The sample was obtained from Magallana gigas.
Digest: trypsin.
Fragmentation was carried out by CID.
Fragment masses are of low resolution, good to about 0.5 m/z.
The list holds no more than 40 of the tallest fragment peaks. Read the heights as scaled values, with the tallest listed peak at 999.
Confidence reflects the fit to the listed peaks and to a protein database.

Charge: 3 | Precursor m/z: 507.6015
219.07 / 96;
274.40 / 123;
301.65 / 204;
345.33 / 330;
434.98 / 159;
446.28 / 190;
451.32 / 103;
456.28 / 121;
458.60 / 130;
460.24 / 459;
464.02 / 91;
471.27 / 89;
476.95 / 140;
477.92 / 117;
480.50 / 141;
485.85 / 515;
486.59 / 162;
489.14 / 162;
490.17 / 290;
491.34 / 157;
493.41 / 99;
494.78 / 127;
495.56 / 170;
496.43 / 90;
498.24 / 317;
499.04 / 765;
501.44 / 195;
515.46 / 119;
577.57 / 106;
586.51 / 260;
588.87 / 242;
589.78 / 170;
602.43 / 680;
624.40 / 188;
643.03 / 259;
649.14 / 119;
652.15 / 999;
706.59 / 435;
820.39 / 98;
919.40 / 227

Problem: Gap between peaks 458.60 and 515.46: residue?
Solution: It works out to 56.86, which fits glycine (G) (residue mass 57.02).

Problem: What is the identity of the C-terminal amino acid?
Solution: R, that is, arginine.

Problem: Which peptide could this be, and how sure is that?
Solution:
#1 SMMGGKDLVSGLAVR: very strong

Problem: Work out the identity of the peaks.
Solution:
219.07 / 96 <b(2)+>;
274.40 / 123 <y(2)+>;
301.65 / 204 <?>;
345.33 / 330 <y(3)+>;
434.98 / 159 <?>;
446.28 / 190 <b(5)-H2O+>;
451.32 / 103 <b(9)-H2O++>;
456.28 / 121 <?>;
458.60 / 130 <y(4)+>;
460.24 / 459 <b(9)++>;
464.02 / 91 <b(5)+>;
471.27 / 89 <?>;
476.95 / 140 <?>;
477.92 / 117 <?>;
480.50 / 141 <?>;
485.85 / 515 <?>;
486.59 / 162 <?>;
489.14 / 162 <?>;
490.17 / 290 <?>;
491.34 / 157 <?>;
493.41 / 99 <?>;
494.78 / 127 <b(10)-H2O++>;
495.56 / 170 <?>;
496.43 / 90 <?>;
498.24 / 317 <?>;
499.04 / 765 <?>;
501.44 / 195 <?>;
515.46 / 119 <y(5)+>;
577.57 / 106 <y(12)-H2O++>;
586.51 / 260 <y(12)++>;
588.87 / 242 <b(12)++>;
589.78 / 170 <?>;
602.43 / 680 <y(6)+>;
624.40 / 188 <b(13)++>;
643.03 / 259 <?>;
649.14 / 119 <?>;
652.15 / 999 <y(13)++>;
706.59 / 435 <?>;
820.39 / 98 <b(8)+>;
919.40 / 227 <b(9)+>

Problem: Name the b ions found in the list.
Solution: b2, b5, b8, b9, b12 and b13.

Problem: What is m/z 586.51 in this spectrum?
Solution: The peak at m/z 586.51 is y(12)++: the last 12 residues (GGKDLVSGLAVR), charge 2+.

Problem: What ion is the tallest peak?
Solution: The peak at m/z 652.15 is y(13)++: the last 13 residues (MGGKDLVSGLAVR), charge 2+.

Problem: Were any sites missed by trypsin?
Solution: Missed after K6; count 1.